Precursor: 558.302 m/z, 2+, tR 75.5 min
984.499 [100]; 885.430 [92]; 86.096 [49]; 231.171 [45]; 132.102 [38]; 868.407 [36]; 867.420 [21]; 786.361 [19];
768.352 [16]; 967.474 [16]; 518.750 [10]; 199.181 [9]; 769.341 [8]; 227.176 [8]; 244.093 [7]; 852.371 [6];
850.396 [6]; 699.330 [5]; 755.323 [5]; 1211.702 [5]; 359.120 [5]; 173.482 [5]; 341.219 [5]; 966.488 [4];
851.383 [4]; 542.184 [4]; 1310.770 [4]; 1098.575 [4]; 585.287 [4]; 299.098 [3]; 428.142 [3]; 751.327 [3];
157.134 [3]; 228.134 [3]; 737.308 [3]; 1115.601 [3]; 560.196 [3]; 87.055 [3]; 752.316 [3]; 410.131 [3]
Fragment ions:
86.096: immonium L/I
87.055: immonium N
132.102: y1
199.181: a2
227.176: b2
228.134: internal-LN
231.171: y2
244.093: internal-NE
341.219: b3
359.120: internal-NED
585.287: b5
699.330: b6
768.352: b7-H2O
769.341: b7-NH3
786.361: b7
867.420: b8-H2O
868.407: b8-NH3
885.430: b8
966.488: b9-H2O
967.474: b9-NH3
984.499: b9
Likeliest peptide: ILNEDNSVVL
Est. probability: 99%
Not ruled out: nothing close
Modified residues: none | Elemental formula: C48H82N12O18 | Monoisotopic mass: 1114.5870 Da | Share of listed intensity explained: 86% | Backbone bonds with an ion: 7 of 9 | Protein match: Cytoplasmic dynein 1 heavy chain 1 (DYNC1H1, Q14204) | Protein's organism: Homo sapiens | Observed mass: 1114.589 Da

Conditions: The sample derives from Homo sapiens. Experimental condition: run type: fraction series; strain: SK-N-MC expressing HLA-A*02:01; material: cells; health: Ewing sarcoma; treatment: untreated; extract: HLA class I peptides (bb7.2 immunoprecipitation); fraction: 1. The analysis was done without digesting the sample with a protease. Instrument of acquisition: Orbitrap Fusion.